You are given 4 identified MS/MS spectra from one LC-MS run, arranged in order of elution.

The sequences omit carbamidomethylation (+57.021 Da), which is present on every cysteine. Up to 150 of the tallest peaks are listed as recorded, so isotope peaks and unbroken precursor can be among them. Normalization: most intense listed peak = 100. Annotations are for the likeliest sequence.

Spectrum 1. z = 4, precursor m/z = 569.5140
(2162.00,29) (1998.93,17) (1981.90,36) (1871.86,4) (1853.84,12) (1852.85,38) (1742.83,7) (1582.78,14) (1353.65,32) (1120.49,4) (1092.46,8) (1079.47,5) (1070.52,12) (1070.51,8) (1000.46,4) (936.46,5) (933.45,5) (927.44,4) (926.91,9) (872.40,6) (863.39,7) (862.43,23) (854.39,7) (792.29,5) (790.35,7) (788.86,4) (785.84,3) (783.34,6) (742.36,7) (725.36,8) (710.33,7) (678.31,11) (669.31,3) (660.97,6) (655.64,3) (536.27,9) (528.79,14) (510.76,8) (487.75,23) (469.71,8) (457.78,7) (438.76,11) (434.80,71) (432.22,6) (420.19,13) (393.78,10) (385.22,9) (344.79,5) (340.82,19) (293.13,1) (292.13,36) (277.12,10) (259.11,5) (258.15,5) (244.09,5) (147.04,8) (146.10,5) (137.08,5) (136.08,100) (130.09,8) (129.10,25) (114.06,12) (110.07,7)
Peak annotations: {"110.07": "imm(H)", "114.06": "b(1)", "129.10": "y(1)-18", "130.09": "y(1)-17", "136.08": "imm(Y)", "137.08": "imm(Y) isotope", "258.15": "y(2)-17", "259.11": "b(2)-18", "277.12": "b(2)", "292.13": "internal-YQ", "293.13": "internal-YQ isotope", "385.22": "y(3)-18", "420.19": "internal-YQQ", "710.33": "b(18)(3+)", "725.36": "y(6)", "862.43": "y(7)", "863.39": "y(15)-17(2+)", "927.44": "y(16)-17(2+)", "933.45": "y(8)", "1070.52": "y(9)", "1353.65": "y(12)", "1582.78": "y(14)", "1742.83": "y(15)", "1852.85": "y(16)-18", "1981.90": "y(17)-17", "1998.93": "y(17)", "2162.00": "y(18)"}
Candidates:
  (+42.01)-AYQQCTKPADHAHGQHQQK 99%
Bond coverage: 10 of 18

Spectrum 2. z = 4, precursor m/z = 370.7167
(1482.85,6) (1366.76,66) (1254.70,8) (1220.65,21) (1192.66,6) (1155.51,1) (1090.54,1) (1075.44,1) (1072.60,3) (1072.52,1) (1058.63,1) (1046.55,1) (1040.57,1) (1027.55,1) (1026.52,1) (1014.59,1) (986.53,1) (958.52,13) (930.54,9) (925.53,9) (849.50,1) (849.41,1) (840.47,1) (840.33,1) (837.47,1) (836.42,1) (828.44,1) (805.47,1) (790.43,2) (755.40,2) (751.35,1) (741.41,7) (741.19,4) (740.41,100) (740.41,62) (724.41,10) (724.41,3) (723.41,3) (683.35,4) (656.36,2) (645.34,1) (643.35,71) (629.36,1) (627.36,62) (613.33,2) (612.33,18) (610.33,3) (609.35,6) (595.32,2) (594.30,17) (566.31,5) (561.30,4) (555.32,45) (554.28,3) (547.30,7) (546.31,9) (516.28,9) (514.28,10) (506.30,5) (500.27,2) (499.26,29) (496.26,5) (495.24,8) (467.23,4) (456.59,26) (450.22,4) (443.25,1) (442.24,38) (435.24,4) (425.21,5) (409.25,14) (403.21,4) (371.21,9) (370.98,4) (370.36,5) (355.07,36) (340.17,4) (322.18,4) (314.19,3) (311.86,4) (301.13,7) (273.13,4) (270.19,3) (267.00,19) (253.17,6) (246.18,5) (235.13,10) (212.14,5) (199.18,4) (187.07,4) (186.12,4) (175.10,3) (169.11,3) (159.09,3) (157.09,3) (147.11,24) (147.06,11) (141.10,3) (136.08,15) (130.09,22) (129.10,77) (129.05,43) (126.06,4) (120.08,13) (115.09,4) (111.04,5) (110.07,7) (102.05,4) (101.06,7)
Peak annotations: {"110.07": "imm(H)", "129.10": "y(1)-18", "130.09": "y(1)-17", "136.08": "imm(Y)", "147.11": "y(1)", "199.18": "a(2)", "212.14": "b(4)-17(2+)", "246.18": "y(2)", "322.18": "y(5)(2+)", "409.25": "y(3)", "442.24": "internal-LRGD", "443.25": "internal-LRGD isotope", "495.24": "internal-PPHY", "546.31": "y(4)", "555.32": "b(5)", "594.30": "internal-PPHYV", "595.32": "b(6)-17", "643.35": "y(5)", "723.41": "b(7)-17", "740.41": "y(6)", "741.41": "y(6) isotope", "925.53": "y(8)", "1040.57": "y(9)", "1366.76": "y(12)"}
Candidates:
  LLRGDGKPPHYVK 99%
Bond coverage: 9 of 12

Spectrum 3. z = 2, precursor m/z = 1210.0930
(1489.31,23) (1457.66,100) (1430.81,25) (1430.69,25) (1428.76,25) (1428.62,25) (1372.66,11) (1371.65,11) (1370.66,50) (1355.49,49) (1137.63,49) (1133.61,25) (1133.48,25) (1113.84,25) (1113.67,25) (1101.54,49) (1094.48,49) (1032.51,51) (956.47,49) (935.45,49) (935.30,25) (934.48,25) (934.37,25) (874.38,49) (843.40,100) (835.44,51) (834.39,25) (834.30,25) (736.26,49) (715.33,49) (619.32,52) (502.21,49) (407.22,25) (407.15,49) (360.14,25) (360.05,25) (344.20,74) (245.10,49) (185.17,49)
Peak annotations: {"344.20": "b(3)", "407.22": "y(3)", "843.40": "y(7)", "956.47": "y(8)", "1032.51": "b(9)-17", "1370.66": "y(12)", "1457.66": "y(13)"}
Candidates:
  MLVYQDLVSGDELLSDSFPYK 90%
Bond coverage: 6 of 20

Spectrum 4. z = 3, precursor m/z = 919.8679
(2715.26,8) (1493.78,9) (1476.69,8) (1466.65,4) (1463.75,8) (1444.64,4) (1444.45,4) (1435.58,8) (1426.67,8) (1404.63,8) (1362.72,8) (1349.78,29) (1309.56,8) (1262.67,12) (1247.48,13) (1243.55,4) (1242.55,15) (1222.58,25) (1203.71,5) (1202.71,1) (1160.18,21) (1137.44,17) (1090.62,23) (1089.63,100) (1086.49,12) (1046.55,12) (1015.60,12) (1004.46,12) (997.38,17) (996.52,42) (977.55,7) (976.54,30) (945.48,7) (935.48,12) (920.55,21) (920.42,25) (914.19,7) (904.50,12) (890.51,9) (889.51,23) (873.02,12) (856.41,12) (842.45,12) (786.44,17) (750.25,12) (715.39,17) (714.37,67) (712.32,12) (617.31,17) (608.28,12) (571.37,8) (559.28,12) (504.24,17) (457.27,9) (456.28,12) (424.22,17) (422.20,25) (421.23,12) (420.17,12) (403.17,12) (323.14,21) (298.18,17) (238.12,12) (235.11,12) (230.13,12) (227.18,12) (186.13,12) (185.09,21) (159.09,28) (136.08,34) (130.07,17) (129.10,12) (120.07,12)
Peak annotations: {"159.09": "imm(W)", "323.14": "b(3)-17", "422.20": "b(4)-17", "608.28": "b(5)-17", "873.02": "y(17)(2+)", "889.51": "y(9)", "890.51": "y(9) isotope", "914.19": "precursor-17(3+)", "976.54": "y(10)", "996.52": "b(8)-17", "1089.63": "y(11)", "1160.18": "y(21)(2+)", "1202.71": "y(12)", "1349.78": "y(13)"}
Candidates:
  QPNVWFKIPLGKFIISGSVTSGILR 90%
Bond coverage: 7 of 24

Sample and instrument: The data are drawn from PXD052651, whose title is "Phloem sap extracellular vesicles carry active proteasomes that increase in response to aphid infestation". Organism(s): Cucumis melo var. momordica. Sample details: material: phloem sap extracellular vesicles. The peptides come from proteins digested with trypsin. Acquisition instrument: TripleTOF 5600.